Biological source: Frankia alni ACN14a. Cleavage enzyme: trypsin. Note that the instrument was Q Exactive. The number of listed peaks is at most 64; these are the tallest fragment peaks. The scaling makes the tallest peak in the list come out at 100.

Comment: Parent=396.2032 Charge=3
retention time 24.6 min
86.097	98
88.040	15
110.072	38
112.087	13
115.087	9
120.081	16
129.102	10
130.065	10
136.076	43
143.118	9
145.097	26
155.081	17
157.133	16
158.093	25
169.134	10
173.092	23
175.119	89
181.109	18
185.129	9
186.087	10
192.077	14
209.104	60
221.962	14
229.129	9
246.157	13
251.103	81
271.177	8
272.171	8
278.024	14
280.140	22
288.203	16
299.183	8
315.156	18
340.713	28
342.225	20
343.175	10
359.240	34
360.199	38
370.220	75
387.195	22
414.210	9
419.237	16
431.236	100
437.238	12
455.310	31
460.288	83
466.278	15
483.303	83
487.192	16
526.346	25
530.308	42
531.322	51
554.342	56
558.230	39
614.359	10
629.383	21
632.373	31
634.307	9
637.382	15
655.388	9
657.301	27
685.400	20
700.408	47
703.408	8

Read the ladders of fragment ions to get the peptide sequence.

Precursor m/z = 396.2032, charge = 3+, neutral mass = 1185.588 Da.

Reading the y ions from the C-terminus, with water plus a proton (19.018) as the start:
y1 175.119: +156.101 = R
y2 246.157: +71.038 = A
y3 360.199: +114.042 = N
y4 431.236: +71.037 = A
y5 530.308: +99.072 = V
y6 629.383: +99.075 = V
y7 700.408: +71.025 = A
What remains between the final y ion and the whole peptide (MH+)? 486.19 = an unresolved gap

From the N-terminus, the b series, with one proton (1.007) as its origin:
b(n) 487.192: +486.185 = an unresolved gap
b(n) 558.230: +71.038 = A
b(n) 657.301: +99.071 = V

These steps get as far as <gap 486.185>AVVANAR, leaving the gaps open.

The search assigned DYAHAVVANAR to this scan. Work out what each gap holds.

486.185: DYAH, 486.186 by calculation
The whole peptide comes to 1185.589 Da, against 1185.588 measured.

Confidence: secure
Ions assigned:
175.119	y1 +R
246.157	y2 +A
360.199	y3 +N
431.236	y4 +A
530.308	y5 +V
629.383	y6 +V
700.408	y7 +A
419.237	y8²⁺ +H
487.192	b4
558.230	b5 +A
657.301	b6 +V
414.210	b8²⁺ +VA
158.093	y1-NH3
229.129	y2-NH3
343.175	y3-NH3
88.040	a1
251.103	a2
280.140	int AHA
110.072	H immonium
112.087	R-NH3 immonium
136.076	Y immonium
Likely co-fragmented peptide: RAAALATATALR (3+), giving y2 288.203, b3 299.183, y3 359.240, b4 370.220, y4 460.288, b5 483.303, y5 531.322, b6 554.342, y6 632.373, b7 655.388, y7 703.408